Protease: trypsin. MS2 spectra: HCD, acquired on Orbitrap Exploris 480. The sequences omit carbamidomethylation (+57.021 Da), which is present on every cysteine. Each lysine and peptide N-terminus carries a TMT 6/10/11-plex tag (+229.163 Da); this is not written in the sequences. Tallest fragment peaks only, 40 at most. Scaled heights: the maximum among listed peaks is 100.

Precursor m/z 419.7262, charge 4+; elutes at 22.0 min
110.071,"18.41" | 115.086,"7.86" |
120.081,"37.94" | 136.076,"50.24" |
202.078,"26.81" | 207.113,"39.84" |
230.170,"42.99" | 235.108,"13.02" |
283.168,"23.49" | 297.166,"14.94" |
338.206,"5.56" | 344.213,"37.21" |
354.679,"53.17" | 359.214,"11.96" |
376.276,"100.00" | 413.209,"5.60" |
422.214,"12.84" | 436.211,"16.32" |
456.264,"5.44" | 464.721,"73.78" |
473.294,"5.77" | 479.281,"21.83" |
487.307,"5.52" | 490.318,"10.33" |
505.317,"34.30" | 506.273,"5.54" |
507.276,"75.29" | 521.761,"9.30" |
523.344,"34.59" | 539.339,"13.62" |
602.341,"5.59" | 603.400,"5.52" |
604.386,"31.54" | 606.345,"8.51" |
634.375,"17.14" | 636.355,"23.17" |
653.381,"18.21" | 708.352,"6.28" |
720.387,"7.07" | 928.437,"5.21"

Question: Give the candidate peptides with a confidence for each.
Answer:
- EPHDYGPQFK (99%)

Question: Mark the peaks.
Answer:
376.276	y1
464.721	b6(2+)
354.679	b4(2+)
136.076	immonium Y
230.170	intact tag
120.081	immonium F
523.344	y2
110.071	immonium H
634.375	y3-NH3
436.211	b5(2+)
297.166	b3(2+)
359.214	b1
708.352	b4
456.264	b2
928.437	b6

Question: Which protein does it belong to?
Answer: DNA topoisomerase (EG352_08540, A0AAD1DUX1, Chryseobacterium indologenes), residues 48 to 57 (not unique: other genes encoding it, 1).

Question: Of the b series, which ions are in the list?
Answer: b1, b2, b3, b4, b5 and b6.

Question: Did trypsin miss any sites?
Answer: The peptide contains none.

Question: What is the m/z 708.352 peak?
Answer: Peak at m/z 708.352, assigned b4: the first 4 residues (EPHD), charge 1+.